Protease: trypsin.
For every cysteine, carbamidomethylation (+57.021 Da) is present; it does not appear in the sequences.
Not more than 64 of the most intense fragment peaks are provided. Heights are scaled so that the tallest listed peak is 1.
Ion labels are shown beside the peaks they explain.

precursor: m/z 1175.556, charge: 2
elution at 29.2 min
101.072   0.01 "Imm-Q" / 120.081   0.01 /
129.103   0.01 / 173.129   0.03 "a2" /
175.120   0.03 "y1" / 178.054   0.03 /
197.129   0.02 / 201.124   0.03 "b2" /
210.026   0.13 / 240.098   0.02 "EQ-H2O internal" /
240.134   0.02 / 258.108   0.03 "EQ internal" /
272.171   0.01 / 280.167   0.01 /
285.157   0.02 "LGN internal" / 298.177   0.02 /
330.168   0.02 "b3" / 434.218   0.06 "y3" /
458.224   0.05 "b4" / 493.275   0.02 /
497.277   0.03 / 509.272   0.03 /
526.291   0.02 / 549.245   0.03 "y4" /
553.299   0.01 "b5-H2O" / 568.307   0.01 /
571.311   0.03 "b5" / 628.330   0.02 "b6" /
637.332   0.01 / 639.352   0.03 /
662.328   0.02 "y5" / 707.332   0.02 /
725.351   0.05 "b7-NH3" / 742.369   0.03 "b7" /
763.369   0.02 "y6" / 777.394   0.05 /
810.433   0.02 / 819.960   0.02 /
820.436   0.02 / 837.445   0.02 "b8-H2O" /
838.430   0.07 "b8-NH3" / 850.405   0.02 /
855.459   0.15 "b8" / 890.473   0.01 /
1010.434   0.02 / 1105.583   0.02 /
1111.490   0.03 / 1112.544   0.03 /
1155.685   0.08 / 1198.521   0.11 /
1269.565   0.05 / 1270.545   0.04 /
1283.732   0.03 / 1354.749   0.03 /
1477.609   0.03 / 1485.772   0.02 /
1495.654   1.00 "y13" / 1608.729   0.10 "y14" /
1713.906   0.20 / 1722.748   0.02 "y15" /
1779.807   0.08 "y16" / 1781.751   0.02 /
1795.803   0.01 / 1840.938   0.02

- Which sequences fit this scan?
  SLEQLGNLPDASTCTTLDCVR
Match confidence: very high
Competing matches: nothing close